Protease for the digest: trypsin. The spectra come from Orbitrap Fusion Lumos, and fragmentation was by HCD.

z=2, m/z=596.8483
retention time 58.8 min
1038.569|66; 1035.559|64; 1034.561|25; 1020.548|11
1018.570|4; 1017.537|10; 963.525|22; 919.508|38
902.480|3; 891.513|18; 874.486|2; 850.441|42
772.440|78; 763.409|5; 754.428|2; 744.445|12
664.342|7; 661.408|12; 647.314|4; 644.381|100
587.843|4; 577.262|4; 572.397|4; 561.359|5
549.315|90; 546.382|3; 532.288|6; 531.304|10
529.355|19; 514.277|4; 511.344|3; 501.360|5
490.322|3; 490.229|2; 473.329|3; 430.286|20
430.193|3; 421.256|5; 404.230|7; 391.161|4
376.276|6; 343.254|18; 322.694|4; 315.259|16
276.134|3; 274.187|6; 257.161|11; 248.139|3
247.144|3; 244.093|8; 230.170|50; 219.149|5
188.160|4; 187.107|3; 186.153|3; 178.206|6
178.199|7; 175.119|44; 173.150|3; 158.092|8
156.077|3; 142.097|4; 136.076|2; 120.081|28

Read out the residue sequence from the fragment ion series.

A neutral mass of 1191.682 Da follows from the precursor at m/z 596.8483 with charge 2+.

From a start of water plus a proton (19.018), the y ions read from the C-terminal end:
y1 175.119: +156.101 = R
y2 274.187: +99.068 = V
y3 421.256: +147.069 = F
y4 549.315: +128.059 = Q
y5 664.342: +115.027 = D
y6 763.409: +99.067 = V
y7 850.441: +87.032 = S
The last y ion falls 342.25 short of MH+, which corresponds to L/I with the terminal +229.16

Starting from a proton (1.007), the b series reads from the N-terminus:
b1 343.254: +342.247 = L/I with the terminal +229.16
b2 430.286: +87.032 = S
b3 529.355: +99.069 = V
b4 644.381: +115.026 = D
b5 772.440: +128.059 = Q
b6 919.508: +147.068 = F
b7 1018.570: +99.062 = V
Subtracting water and the last b ion from MH+: 156.11 = R

Sequence matched: [+229.1629]-LSVDQFVR (theoretical mass 1191.681 Da). These steps cannot tell L from I.

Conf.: 0.99
Explained peaks: 120.08 = immonium F; 158.09 = y1-NH3; 175.12 = y1; 187.11 = SV internal; 219.15 = FV-CO internal; 230.17 = tag ion; 244.09 = DQ internal; 247.14 = FV internal; 248.14 = QF-CO internal; 257.16 = y2-NH3; 274.19 = y2; 276.13 = QF internal; 315.26 = a1; 343.25 = b1; 391.16 = DQF internal; 404.23 = y3-NH3; 421.26 = y3; 430.19 = SVDQ internal; 430.29 = b2; 490.23 = VDQF internal; 501.36 = a3; 511.34 = b3-H2O; 529.36 = b3; 531.30 = y4-H2O; 532.29 = y4-NH3; 549.32 = y4; 587.84 = precursor-H2O²⁺; 644.38 = b4; 647.31 = y5-NH3; 664.34 = y5; 744.45 = a5; 754.43 = b5-H2O; 763.41 = y6; 772.44 = b5; 850.44 = y7; 891.51 = a6; 902.48 = b6-NH3; 919.51 = b6; 1018.57 = b7